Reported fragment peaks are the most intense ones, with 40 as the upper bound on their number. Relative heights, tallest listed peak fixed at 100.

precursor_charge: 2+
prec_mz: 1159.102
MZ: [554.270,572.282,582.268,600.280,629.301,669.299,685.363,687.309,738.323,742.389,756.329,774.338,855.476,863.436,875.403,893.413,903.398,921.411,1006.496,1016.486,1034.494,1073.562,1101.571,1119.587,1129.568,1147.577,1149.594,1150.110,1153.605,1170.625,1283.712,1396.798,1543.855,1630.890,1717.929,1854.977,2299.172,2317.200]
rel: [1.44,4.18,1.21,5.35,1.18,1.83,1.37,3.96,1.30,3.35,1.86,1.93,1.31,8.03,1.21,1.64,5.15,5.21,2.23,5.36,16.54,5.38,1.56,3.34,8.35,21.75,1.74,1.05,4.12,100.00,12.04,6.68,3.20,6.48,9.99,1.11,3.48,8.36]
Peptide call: EYLGHSSFLLPPLPNTQFTR
Certainty: good, 90%
Alternatives: none close
Modified residues: none
Formula: C108H161N27O30
Intensity explained: 93%
Bonds covered: 9 of 19
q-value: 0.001
Precursor neutral mass: 2316.189 Da
Residues the ladder does not order: E1-G4, P12-L13, P14-R20
Ions assigned: y10 1170.63, b10 1147.58, b9 1034.49, y11 1283.71, y15 1717.93, parent 2317.20, b10-H2O 1129.57, y7 863.44, y12 1396.80, y14 1630.89, y9 1073.56, b9-H2O 1016.49, b5 600.28, b8 921.41, b8-H2O 903.40, a5 572.28, y10-NH3 1153.61, b6 687.31, a10 1119.59, y13 1543.86, a9 1006.50, b7 774.34, b7-H2O 756.33, b6-H2O 669.30, a8 893.41, b5-H2O 582.27, y16 1854.98, parent-H2O(2+) 1150.11

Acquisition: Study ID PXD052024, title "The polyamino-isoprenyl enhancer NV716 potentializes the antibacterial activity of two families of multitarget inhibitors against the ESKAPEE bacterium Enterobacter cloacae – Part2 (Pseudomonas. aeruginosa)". The biological material was derived from Pseudomonas aeruginosa BWHPSA046. Conditions of this sample: strain: PAO1; material: total cell lysate; extract: streptavidin enrichment of desthiobiotin-clicked proteins. Proteins were subjected to digestion with trypsin. MS instrument: Q Exactive Plus. Note that fragments of known charge are reported as if singly charged.